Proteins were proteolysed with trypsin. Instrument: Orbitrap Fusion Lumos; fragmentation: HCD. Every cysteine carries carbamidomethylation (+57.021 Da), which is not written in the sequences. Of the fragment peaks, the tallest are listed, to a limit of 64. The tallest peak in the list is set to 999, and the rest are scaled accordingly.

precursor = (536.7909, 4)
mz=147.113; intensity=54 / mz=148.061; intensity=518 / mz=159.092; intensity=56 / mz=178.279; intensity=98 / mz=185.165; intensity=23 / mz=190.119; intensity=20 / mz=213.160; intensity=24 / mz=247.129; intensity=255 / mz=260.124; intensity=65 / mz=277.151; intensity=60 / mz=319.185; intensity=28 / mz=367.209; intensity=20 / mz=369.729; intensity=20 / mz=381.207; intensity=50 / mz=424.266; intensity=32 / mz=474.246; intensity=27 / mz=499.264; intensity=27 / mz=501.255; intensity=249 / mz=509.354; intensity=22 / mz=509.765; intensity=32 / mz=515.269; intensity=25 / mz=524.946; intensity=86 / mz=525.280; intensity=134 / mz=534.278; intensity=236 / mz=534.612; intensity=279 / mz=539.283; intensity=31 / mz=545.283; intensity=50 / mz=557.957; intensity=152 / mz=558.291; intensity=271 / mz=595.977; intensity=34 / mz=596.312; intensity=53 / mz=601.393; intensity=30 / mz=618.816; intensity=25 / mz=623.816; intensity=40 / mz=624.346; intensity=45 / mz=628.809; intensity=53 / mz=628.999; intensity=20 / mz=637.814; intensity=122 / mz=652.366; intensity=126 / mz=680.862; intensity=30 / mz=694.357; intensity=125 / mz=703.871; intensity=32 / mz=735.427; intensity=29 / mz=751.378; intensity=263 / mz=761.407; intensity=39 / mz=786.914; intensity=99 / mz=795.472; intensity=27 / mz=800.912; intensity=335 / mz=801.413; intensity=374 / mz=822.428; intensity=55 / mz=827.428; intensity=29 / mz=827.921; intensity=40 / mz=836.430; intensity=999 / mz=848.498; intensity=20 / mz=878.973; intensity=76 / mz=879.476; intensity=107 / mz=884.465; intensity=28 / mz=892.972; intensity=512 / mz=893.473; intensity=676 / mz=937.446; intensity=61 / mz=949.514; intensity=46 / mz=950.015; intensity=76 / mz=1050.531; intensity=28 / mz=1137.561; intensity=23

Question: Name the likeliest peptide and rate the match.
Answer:
1) FHRHMIDLSHINVALIVE	almost certain, 99%

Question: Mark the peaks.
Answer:
y1: 148.061
y2: 247.129
b7: 937.446
b8: 1050.531
b9: 1137.561
b10++: 637.814
b11++: 694.357
b12++: 751.378
b12+++: 501.255
b13++: 800.912
b13+++: 534.278
b14++: 836.430
b14+++: 557.957
b15++: 892.972
b16++: 949.514
b10-H2O++: 628.809
b14-H2O++: 827.428
b14-NH3++: 827.921
b15-NH3++: 884.465
internal IV-CO: 185.165
internal IV: 213.160
b13+++ M+1: 534.612
b14+++ M+1: 558.291
b13++ M+1: 801.413
b15++ M+1: 893.473
b16++ M+1: 950.015

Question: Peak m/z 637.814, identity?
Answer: Peak m/z 637.814 -> b10++: the first 10 residues (FHRHMIDLSH), charge 2+.